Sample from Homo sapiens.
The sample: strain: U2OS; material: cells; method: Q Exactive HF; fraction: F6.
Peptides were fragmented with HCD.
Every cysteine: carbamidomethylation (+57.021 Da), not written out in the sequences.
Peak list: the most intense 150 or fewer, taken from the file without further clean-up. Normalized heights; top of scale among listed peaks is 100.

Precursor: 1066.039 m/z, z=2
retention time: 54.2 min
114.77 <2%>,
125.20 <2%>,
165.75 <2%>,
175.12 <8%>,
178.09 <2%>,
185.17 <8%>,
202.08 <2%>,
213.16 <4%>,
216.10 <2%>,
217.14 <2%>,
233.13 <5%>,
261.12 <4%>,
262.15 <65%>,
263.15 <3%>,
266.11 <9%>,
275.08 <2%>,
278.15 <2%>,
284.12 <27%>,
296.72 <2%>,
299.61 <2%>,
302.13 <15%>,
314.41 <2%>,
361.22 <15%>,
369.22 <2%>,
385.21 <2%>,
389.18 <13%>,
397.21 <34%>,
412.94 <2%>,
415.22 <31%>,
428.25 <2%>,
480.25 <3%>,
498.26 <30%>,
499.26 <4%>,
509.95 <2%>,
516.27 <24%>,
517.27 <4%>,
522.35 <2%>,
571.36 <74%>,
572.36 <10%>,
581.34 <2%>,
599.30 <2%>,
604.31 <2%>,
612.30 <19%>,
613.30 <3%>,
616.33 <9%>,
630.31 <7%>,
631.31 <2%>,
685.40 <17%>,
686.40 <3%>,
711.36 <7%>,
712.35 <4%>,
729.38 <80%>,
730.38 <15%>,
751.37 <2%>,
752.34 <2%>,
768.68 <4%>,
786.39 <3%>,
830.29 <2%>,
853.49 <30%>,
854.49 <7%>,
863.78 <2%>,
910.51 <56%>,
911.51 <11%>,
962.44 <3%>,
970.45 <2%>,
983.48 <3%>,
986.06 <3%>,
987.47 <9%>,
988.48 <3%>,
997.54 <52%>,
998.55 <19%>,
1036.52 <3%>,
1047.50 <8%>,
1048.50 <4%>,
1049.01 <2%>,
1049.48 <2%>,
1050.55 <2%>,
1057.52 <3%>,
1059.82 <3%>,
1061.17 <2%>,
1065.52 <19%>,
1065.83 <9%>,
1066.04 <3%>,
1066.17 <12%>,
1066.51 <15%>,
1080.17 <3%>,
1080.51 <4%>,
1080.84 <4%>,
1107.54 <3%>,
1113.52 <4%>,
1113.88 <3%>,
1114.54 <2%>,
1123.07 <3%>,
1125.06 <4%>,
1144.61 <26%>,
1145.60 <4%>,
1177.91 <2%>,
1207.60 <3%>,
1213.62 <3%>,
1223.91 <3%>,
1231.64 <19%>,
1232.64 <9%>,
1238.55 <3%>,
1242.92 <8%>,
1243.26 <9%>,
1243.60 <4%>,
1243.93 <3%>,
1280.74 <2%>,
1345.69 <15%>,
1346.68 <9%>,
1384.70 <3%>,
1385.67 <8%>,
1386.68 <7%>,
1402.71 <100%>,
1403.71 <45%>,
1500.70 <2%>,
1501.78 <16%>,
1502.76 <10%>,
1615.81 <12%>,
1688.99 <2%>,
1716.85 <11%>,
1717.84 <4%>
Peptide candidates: {"[Acetyl]-ATSLTNVGNSFSGPANPLVSR": 0.90}
PTMs: acetylation on the N-terminus; Formula: C91H147N27O32; Share of listed intensity explained: 78%; Protein: Zinc finger MYM-type protein 2 (ZMYM2, Q9UBW7); Protein positions: 25-45; Species: Homo sapiens; Stretches of unproven order: A1-S3, P14-A15, P17-L18
Fragment ions: 175.12 y1; 262.15 y2; 361.22 y3; 571.36 y5; 685.40 y6; 853.49 y8; 910.51 y9; 997.54 y10; 1144.61 y11; 1231.64 y12; 616.33 y12 2+; 1345.69 y13; 1402.71 y14; 1501.78 y15; 1615.81 y16; 302.13 b3; 415.22 b4; 516.27 b5; 630.31 b6; 729.38 b7; 786.39 b8; 987.47 b10; 1213.62 y12-H2O; 1384.70 y14-H2O; 1385.67 y14-NH3; 284.12 b3-H2O; 397.21 b4-H2O; 498.26 b5-H2O; 612.30 b6-H2O; 711.36 b7-H2O; 712.35 b7-NH3; 970.45 b10-NH3; 1066.04 precursor 2+; 185.17 internal-LV-CO; 202.08 internal-NS; 213.16 internal-LV; 216.10 internal-TN; 389.18 internal-FSGP; 428.25 internal-LTNV; 263.15 y2 M+1; 499.26 b5-H2O M+1; 517.27 b5 M+1; 572.36 y5 M+1; 613.30 b6-H2O M+1; 631.31 b6 M+1; 686.40 y6 M+1; 730.38 b7 M+1; 911.51 y9 M+1; 988.48 b10 M+1; 998.55 y10 M+1; 1232.64 y12 M+1; 1386.68 y14-NH3 M+1; 1403.71 y14 M+1